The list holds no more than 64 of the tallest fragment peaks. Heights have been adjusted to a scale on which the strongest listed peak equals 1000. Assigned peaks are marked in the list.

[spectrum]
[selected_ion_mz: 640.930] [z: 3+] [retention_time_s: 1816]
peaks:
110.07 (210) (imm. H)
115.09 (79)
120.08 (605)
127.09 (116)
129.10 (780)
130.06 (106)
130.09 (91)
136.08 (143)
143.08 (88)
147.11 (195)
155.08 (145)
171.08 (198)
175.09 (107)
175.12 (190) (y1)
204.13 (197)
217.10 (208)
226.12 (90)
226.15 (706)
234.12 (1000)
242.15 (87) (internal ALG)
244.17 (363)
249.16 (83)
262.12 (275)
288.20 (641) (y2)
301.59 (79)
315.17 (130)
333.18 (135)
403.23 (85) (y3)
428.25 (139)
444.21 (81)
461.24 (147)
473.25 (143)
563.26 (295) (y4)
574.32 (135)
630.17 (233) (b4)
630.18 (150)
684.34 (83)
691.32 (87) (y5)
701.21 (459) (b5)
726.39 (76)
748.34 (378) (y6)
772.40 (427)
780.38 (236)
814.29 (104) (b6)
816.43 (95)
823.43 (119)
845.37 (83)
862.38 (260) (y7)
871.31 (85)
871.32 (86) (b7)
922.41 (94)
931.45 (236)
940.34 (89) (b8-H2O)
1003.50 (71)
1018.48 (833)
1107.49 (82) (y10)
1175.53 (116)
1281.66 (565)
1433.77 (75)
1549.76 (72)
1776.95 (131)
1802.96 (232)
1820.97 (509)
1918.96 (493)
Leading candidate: C[+57.0215]DC[+57.0215]H[+57.0215]ALGSTNGQC[+57.0215]DIR
Probability correct: 0.45
Next best: [+57.0215]-C[+57.0215]DC[+57.0215]HALGSTNGQC[+57.0215]DIR [0.25]; none of these [0.30]
The peaks do not settle the modification site.
Precursor neutral mass: 1919.768 Da

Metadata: Source species: Homo sapiens. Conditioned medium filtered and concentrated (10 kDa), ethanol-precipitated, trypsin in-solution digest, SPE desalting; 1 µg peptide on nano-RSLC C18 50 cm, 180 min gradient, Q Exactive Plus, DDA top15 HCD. Conditions of this sample: strain: LN308 glioblastoma cell line; material: conditioned medium (secretome); medium: serum-free DMEM; extract: ethanol-precipitated proteins, tryptic digest. Protease used: trypsin.